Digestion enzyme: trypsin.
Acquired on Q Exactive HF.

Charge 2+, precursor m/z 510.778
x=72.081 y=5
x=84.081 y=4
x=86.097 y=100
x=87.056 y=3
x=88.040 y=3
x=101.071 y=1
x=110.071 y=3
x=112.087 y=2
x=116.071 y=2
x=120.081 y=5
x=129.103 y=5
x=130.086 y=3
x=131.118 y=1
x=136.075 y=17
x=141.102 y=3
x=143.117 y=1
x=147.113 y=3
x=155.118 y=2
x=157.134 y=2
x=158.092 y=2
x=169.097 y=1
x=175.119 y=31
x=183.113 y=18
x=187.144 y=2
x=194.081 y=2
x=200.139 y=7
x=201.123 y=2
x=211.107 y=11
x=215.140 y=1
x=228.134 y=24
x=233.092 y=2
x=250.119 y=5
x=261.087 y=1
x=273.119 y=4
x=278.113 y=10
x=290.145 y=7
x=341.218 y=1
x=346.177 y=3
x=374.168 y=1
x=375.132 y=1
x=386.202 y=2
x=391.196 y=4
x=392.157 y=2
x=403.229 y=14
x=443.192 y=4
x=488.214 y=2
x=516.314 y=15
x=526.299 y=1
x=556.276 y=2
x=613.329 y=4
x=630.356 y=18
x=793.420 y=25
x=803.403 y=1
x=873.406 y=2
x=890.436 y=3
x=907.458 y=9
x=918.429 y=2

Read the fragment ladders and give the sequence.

Precursor m/z 510.778 at 2+ works out to 1019.541 Da neutral mass.

From a start of water plus a proton (19.018), the y ions read from the C-terminal end:
y1 175.119: +156.101 = R
y2 290.145: +115.026 = D
y3 403.229: +113.084 = L/I
y4 516.314: +113.085 = L/I
y5 630.356: +114.042 = N
y6 793.420: +163.064 = Y
y7 907.458: +114.038 = N
What is left from the last y ion to MH+: 113.09 = L/I

b series | from N-terminus | start H+ (1.007):
b2 228.134: +227.127 = a mass that would fit A + R, or L/I + N, or Q + V
b3 391.196: +163.062 = Y

So the match is LNYNLLDR, and its mass works out to 1019.540 Da. These steps cannot tell L from I.

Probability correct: 99%
Matched peaks:
y1+ 175.119
y2+ 290.145
y3+ 403.229
y4+ 516.314
y5+ 630.356
y6+ 793.420
y7+ 907.458
b2+ 228.134
b3+ 391.196
y1-NH3+ 158.092
y2-NH3+ 273.119
y3-NH3+ 386.202
y5-NH3+ 613.329
y7-NH3+ 890.436
b2-NH3+ 211.107
b3-NH3+ 374.168
b4-NH3+ 488.214
a2+ 200.139
internal NY-CO 250.119
internal NY 278.113
internal NLL 341.218
internal NYN 392.157
imm(L/I) 86.097
imm(N) 87.056
imm(D) 88.040
imm(R-NH3) 112.087
imm(Y) 136.075